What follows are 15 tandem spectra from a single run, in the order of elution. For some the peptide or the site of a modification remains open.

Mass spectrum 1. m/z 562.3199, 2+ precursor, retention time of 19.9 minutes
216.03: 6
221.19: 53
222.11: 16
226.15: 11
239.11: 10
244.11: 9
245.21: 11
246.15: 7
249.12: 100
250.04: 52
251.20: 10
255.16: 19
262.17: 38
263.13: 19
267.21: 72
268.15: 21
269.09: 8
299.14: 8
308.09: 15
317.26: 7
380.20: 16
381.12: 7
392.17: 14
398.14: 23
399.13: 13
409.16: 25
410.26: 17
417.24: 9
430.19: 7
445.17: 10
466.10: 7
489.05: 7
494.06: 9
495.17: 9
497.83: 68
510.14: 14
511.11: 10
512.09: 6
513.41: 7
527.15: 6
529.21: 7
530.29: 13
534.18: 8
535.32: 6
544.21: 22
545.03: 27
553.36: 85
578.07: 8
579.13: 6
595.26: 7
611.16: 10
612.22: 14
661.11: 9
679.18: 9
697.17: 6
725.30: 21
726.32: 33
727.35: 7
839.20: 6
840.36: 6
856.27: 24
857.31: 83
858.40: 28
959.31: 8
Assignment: unknown

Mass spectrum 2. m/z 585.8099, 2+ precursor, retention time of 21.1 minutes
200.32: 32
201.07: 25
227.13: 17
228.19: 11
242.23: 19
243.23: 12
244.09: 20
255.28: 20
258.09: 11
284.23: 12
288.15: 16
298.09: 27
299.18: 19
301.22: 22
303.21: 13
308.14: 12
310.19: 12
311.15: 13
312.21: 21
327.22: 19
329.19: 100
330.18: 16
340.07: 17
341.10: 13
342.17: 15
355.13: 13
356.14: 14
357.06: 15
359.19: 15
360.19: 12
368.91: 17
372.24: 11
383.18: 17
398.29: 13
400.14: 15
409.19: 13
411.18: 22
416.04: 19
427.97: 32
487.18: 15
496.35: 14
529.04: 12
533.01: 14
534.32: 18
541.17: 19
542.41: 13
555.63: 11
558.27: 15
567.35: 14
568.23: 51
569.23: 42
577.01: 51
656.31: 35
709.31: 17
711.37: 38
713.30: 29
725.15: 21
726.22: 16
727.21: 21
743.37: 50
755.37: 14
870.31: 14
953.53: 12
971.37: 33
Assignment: unassigned

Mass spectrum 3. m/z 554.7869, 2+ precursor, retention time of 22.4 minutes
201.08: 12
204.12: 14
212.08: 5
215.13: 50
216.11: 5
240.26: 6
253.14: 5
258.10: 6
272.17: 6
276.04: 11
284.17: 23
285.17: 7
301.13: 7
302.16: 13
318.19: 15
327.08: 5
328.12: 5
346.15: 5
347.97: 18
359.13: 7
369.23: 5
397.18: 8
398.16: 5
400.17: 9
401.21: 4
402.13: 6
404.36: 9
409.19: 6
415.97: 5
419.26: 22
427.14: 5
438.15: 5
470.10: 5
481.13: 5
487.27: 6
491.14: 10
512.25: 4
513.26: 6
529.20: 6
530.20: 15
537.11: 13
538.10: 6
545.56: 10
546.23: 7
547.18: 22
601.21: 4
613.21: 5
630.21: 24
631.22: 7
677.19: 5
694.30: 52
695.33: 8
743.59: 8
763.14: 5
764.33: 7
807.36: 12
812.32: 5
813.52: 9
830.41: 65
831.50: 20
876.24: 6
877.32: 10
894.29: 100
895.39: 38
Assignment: TISIM(+15.99)QTNGK (prob. 99%)
Fragment ions: 204.12 y2; 318.19 y3; 419.26 y4; 547.18 y5; 694.30 y6; 807.36 y7; 404.36 y7 2+; 894.29 y8; 215.13 b2; 302.16 b3; 301.13 y3-NH3; 402.13 y4-NH3; 529.20 y5-H2O; 530.20 y5-NH3; 284.17 b3-H2O; 397.18 b4-H2O; 695.33 y6 iso1; 895.39 y8 iso1

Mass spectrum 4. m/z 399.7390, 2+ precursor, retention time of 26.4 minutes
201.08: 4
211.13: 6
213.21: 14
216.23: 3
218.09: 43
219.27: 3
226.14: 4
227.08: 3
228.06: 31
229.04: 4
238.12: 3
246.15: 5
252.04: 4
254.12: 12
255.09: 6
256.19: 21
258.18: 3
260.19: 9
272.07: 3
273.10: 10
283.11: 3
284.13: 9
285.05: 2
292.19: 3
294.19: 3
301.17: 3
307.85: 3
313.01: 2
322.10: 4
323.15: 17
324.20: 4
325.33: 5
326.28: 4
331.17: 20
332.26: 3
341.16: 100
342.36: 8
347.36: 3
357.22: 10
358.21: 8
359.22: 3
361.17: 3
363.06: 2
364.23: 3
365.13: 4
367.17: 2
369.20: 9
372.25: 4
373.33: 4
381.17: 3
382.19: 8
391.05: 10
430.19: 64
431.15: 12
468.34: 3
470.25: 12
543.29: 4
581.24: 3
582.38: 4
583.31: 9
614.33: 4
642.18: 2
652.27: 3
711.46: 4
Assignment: not identified

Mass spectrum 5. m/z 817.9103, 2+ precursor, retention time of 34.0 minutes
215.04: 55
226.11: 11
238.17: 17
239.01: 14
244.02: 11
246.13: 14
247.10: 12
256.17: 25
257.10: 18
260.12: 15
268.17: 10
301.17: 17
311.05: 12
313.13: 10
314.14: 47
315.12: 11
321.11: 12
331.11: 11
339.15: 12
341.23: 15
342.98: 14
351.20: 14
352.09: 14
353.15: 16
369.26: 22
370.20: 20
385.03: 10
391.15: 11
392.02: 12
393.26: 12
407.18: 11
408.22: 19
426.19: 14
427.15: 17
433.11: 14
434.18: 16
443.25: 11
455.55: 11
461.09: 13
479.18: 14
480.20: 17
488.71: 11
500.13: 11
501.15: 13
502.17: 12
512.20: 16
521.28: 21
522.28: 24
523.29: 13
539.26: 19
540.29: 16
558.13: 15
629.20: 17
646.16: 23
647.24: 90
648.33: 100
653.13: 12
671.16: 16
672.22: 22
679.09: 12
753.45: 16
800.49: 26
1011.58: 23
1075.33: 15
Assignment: TIVFVTHDM(+15.99)DEAIK (prob. 90%)
Fragment ions: 260.12 y2; 331.11 y3; 1075.33 y9; 215.04 b2; 314.14 b3; 461.09 b4; 313.13 y3-H2O; 443.25 b4-H2O or y4-NH3

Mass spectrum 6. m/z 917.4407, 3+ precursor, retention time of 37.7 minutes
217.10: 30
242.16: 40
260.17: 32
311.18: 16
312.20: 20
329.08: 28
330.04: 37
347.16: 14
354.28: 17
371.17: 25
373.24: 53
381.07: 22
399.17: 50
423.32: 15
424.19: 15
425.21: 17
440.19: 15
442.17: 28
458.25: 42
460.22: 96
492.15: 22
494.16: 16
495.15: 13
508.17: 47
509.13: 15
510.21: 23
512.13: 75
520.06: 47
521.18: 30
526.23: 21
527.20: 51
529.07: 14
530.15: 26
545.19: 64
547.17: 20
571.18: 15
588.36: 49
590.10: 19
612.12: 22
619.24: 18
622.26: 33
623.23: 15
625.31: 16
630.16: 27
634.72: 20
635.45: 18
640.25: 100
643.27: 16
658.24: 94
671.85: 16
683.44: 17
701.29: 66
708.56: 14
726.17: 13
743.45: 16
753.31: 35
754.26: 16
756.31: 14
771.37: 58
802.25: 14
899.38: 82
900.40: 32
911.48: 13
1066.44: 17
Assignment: GDVTGDGVIDEVFLTGNQMSGSPLWR (prob. 45%)
Fragment ions: 571.18 y4; 658.24 y5; 802.25 y7; 588.36 y10 2+; 373.24 b4; 545.19 b6; 701.29 b8; 527.20 b6-H2O

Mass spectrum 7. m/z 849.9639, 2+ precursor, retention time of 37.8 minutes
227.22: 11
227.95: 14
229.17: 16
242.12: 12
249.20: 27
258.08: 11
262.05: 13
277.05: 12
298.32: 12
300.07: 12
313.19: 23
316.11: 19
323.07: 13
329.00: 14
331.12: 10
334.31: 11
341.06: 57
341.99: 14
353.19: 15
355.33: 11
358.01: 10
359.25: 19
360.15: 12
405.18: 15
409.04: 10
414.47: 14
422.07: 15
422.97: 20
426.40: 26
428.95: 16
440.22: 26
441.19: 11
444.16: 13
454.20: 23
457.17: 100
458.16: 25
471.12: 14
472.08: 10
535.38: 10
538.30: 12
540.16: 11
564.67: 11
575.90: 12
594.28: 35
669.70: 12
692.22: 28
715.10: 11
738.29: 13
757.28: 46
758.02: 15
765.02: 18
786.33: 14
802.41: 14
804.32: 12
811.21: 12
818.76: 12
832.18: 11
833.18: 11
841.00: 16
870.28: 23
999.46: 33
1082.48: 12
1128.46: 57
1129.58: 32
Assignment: IGTSIVEEIYHPGKR (prob. 99%)
Fragment ions: 360.15 y3; 457.17 y4; 594.28 y5; 757.28 y6; 870.28 y7; 999.46 y8; 1128.46 y9; 564.67 y9 2+; 765.02 y13 2+; 341.06 b4-H2O; 454.20 b5-H2O; 331.12 a4; 444.16 a5; 841.00 precursor-H2O 2+; 458.16 y4 iso1; 1129.58 y9 iso1

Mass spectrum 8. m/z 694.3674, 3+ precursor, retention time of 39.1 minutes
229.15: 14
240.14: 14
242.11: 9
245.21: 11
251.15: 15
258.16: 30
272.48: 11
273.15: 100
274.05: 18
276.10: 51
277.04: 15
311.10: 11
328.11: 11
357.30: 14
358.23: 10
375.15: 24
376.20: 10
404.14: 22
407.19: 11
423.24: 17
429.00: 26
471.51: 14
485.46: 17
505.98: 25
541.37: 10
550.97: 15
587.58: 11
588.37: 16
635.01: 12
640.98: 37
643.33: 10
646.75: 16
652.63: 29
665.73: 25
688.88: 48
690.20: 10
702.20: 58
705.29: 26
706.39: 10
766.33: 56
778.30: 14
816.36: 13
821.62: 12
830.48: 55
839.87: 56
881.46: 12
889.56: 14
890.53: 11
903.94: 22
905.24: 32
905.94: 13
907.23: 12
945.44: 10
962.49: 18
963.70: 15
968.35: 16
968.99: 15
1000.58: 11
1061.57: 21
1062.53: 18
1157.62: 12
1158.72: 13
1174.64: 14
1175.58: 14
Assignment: SGQMFKVEIVTRPANFEK (prob. 99%)
Fragment ions: 276.10 y2; 423.24 y3; 705.29 y6; 962.49 y8; 1061.57 y9; 1174.64 y10; 652.63 y11 2+; 702.20 y12 2+; 766.33 y13 2+; 839.87 y14 2+; 905.24 y15 2+; 968.99 y16 2+; 273.15 b3; 404.14 b4; 778.30 b7; 688.88 b12 2+; 903.94 b16 2+; 258.16 y2-H2O; 945.44 y8-NH3; 1157.62 y10-NH3; 706.39 y6 iso1

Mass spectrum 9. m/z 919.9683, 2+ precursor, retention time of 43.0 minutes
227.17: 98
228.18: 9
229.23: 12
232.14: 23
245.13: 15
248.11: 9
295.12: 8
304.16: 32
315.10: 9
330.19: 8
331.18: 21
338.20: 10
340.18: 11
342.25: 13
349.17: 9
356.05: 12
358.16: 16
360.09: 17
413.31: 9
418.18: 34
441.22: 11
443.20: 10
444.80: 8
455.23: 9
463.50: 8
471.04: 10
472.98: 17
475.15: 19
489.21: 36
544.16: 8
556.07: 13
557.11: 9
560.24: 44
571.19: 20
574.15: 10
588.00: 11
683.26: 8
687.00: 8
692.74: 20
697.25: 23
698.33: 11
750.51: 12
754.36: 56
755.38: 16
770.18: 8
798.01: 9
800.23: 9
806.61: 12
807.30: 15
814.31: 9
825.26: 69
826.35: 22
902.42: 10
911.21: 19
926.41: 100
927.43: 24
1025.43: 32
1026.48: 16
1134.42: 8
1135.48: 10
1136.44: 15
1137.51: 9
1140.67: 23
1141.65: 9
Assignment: no confident match

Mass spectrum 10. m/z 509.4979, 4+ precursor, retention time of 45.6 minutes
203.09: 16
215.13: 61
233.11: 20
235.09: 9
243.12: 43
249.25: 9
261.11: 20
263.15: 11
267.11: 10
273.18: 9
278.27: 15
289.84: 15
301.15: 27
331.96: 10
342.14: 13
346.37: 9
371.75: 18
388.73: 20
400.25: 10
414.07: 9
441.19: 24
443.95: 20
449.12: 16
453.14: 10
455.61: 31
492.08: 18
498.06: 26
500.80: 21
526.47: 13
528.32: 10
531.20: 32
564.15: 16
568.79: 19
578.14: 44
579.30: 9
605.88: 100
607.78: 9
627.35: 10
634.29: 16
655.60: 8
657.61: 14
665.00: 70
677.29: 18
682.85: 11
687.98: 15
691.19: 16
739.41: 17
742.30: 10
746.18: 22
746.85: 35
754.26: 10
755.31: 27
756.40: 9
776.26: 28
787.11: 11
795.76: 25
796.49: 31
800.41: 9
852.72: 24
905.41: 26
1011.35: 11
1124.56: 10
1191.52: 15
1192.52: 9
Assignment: AMEIVYHEEELLHYMK (prob. 99%)
Fragment ions: 278.27 y2; 441.19 y3; 578.14 y4; 289.84 y4 2+; 691.19 y5; 346.37 y5 2+; 1191.52 y9; 665.00 y10 2+; 746.85 y11 2+; 498.06 y11 3+; 795.76 y12 2+; 531.20 y12 3+; 852.72 y13 2+; 568.79 y13 3+; 203.09 b2; 331.96 b3; 261.11 y2-NH3; 579.30 y4 iso1; 1192.52 y9 iso1

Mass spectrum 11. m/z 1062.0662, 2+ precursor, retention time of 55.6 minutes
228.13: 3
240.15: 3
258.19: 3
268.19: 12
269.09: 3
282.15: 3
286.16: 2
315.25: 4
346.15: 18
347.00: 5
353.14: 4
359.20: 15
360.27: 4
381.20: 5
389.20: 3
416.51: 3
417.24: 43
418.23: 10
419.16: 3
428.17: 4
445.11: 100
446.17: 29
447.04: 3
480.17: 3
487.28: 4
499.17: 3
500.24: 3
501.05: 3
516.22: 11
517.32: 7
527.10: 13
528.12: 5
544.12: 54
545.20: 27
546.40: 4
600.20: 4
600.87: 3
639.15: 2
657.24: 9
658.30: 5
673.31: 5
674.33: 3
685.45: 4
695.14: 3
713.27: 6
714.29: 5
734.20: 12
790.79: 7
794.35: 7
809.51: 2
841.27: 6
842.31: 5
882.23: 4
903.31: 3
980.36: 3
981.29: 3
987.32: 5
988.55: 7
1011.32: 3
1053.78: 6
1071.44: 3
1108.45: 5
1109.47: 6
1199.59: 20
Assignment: (-17.03)-QYAVVLPAVPDTNVWKPDK (prob. 99%)
Fragment ions: 359.20 y3; 487.28 y4; 673.31 y5; 1199.59 y10; 734.20 y13 2+; 346.15 b3; 445.11 b4; 544.12 b5; 657.24 b6; 428.17 b4-NH3; 527.10 b5-NH3; 417.24 a4; 516.22 a5; 360.27 y3 iso1; 446.17 b4 iso1; 528.12 b5-NH3 iso1; 658.30 b6 iso1

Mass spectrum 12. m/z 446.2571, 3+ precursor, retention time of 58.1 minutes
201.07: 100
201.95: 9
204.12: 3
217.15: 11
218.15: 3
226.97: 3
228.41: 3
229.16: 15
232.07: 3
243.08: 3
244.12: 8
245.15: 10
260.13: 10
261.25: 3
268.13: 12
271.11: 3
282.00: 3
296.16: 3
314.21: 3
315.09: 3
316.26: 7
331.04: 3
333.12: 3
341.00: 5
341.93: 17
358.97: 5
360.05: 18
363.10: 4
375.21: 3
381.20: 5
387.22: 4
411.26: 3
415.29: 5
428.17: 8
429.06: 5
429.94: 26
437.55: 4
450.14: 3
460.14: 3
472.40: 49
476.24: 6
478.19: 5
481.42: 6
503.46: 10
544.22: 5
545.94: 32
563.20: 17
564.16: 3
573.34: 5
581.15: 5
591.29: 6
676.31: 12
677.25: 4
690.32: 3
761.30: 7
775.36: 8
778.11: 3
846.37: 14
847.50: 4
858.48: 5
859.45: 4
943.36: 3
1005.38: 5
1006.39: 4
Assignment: unknown

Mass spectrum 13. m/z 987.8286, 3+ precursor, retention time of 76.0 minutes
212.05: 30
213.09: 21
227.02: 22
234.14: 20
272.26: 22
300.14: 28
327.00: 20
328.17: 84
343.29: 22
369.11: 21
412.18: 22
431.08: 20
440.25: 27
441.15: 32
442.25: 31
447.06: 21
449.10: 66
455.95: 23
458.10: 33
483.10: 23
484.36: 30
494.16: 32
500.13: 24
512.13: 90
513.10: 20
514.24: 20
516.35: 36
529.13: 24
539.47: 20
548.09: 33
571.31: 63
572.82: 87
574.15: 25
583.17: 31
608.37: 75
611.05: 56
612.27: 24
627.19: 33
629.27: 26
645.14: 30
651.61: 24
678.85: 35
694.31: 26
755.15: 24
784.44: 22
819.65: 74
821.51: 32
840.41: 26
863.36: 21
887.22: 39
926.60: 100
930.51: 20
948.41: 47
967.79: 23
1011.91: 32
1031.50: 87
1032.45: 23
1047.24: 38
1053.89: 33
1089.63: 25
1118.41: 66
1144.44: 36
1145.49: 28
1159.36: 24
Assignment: QLDEASSAIDNLVTSWLAVEGDVVSQSK (prob. 90%)
Fragment ions: 234.14 y2; 449.10 y4; 548.09 y5; 948.41 y9; 1047.24 y10; 1118.41 y11; 1159.36 y22 2+; 1144.44 b11; 431.08 y4-H2O; 529.13 a5; 629.27 y6-H2O or b12 2+; 1145.49 b11 iso1

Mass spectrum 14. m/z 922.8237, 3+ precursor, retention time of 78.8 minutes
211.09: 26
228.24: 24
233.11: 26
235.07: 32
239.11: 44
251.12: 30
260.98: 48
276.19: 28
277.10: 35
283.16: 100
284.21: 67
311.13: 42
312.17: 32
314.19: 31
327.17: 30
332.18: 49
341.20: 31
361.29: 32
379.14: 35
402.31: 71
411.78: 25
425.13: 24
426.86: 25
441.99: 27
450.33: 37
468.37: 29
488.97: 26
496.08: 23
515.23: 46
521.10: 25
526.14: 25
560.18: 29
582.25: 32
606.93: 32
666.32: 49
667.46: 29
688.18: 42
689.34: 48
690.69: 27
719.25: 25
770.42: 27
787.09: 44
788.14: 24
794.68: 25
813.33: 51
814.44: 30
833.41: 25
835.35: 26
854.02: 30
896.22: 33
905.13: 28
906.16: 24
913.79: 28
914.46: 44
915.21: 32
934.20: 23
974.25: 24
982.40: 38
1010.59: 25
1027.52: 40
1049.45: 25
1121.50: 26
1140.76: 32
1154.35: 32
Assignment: THYIPGVLTPSEIMEALTFGFTTLK (prob. 98%)
Fragment ions: 361.29 y3; 666.32 y6; 813.33 y7; 914.46 y8; 1027.52 y9; 1049.45 y19 2+; 239.11 b2; 515.23 b4; 982.40 b9; 770.42 b14 2+; 1010.59 y9-NH3; 211.09 a2; 835.35 b15 2+ or y15-H2O 2+; 814.44 y7 iso1

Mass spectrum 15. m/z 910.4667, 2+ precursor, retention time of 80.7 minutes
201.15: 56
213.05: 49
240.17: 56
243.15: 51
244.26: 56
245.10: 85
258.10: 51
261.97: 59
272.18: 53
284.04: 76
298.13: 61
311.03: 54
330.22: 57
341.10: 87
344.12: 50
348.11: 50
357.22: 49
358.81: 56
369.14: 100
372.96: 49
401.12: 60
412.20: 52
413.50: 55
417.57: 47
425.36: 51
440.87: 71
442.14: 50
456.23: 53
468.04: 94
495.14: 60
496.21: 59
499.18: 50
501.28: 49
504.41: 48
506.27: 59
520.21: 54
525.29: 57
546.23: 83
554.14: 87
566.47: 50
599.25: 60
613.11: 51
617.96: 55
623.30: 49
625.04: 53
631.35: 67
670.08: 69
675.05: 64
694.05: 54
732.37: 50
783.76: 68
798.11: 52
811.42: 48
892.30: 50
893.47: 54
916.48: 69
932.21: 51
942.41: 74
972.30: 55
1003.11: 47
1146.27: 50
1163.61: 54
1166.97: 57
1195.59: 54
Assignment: unidentified

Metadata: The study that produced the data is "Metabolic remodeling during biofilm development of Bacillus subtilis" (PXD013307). The sample analysed here came from Bacillus subtilis subsp. subtilis NCIB 3610 = ATCC 6051 = DSM 10. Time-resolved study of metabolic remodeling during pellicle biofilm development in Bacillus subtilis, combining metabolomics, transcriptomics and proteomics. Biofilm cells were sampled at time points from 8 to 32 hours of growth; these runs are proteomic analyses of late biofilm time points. Recorded for this sample: strain: NCIB 3610; material: pellicle biofilm cells; time: 28 h. Enzymatic digestion was performed using trypsin. Note that fragmentation was by HCD. MS2 resolution: low (0.5 m/z tolerance).